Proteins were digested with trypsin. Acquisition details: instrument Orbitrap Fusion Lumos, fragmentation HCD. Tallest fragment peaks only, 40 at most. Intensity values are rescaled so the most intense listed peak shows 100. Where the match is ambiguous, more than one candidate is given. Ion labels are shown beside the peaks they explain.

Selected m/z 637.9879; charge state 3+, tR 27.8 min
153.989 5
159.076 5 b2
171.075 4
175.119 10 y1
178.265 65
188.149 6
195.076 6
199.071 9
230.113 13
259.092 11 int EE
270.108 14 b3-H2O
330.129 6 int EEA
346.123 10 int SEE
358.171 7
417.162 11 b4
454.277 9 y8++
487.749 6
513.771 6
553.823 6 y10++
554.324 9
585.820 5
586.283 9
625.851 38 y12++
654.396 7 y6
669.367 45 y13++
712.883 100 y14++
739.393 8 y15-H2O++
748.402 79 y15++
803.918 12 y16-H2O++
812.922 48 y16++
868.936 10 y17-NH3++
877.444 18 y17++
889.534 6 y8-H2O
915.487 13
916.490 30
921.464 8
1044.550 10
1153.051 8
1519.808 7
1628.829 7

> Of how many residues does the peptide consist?
A total of 19 residues.

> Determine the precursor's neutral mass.
Taking the proton mass 1.00728 off the m/z and then multiplying by 3 gives 1910.942 Da.

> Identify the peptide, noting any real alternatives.
ASEEASSGSAQPRPPSVVR, 99%